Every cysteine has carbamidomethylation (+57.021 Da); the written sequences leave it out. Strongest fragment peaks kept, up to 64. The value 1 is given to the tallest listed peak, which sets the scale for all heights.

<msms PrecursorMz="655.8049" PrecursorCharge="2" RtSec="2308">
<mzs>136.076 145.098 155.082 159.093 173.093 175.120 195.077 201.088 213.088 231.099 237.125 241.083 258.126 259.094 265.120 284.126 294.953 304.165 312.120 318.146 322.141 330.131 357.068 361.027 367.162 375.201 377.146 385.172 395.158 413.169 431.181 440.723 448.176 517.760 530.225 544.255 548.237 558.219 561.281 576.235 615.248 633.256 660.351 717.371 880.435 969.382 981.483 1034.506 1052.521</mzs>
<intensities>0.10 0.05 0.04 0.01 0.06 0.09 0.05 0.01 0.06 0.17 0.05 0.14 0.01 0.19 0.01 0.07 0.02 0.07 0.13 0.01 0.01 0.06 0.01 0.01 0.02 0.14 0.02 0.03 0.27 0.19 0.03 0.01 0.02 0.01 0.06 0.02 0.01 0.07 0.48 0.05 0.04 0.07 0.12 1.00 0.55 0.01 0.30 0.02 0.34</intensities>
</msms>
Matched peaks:
mz,ion
136.076,Imm-Y
145.098,AT-CO internal
155.082,AT-H2O internal
159.093,Imm-W
173.093,AT internal
175.120,y(1)
201.088,EA internal
231.099,a(2)
237.125,TY-CO internal
241.083,b(2)-H2O
258.126,WA internal
259.094,b(2)
265.120,TY internal
304.165,y(2)
312.120,b(3)-H2O
322.141,TYG internal
330.131,b(3)
375.201,y(3)
413.169,b(4)-H2O
431.181,b(4)
440.723,y(7) 2+
517.760,y(9)-H2O 2+
544.255,y(4)-NH3
561.281,y(4)
576.235,b(5)-H2O
633.256,b(6)-H2O
660.351,y(5)
717.371,y(6)
880.435,y(7)
981.483,y(8)
1034.506,y(9)-H2O
1052.521,y(9)
Call: EEATYGVWAER
How sure: 0.99
Elemental formula: C58H83N15O20
Error: +1.0 ppm
Matched intensity: 86%
Protein match: Tuftelin-interacting protein 11 (TFIP11, Q9UBB9)
Residues: 47-57
Protein's organism: Homo sapiens

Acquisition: Sampled organism(s): Homo sapiens. The peptides result from digestion with trypsin. Acquired with HCD fragmentation.